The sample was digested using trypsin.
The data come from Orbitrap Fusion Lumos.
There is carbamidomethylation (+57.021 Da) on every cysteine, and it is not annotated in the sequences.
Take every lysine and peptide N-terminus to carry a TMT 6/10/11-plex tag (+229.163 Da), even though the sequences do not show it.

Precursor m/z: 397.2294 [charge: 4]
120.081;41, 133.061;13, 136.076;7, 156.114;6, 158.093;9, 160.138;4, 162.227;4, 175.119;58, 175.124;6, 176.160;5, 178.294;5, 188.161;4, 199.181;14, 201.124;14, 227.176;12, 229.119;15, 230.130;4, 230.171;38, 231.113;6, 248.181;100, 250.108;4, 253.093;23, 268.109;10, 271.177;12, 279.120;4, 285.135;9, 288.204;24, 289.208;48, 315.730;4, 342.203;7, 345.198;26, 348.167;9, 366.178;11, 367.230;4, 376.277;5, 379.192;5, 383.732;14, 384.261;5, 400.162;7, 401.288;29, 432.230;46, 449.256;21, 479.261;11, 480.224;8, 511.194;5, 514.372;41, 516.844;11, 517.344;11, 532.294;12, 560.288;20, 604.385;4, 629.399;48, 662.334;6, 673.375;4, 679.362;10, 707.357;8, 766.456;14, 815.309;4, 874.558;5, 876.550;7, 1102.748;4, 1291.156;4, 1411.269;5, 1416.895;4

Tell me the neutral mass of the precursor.
Take the m/z, subtract 1.00728, multiply what remains by 4, and you get 1584.888 Da.

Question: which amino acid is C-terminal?
Arginine (R)

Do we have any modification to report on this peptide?
No, none.

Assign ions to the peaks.
175.119 y1 +R, 288.204 y2 +I, 401.288 y3 +L, 514.372 y4 +I, 629.399 y5 +D, 766.456 y6 +H, 383.732 y6^2, 673.375 b4, 158.093 y1-17, 271.177 y2-17, 384.261 y3-17, 342.203 internal-DIL, 366.178 internal-HDI, 400.162 internal-FHD, 479.261 internal-HDIL, 120.081 imm(F), 230.171 intact tag

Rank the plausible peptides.
LSDQFHDILIR - 99%

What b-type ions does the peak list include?
b4.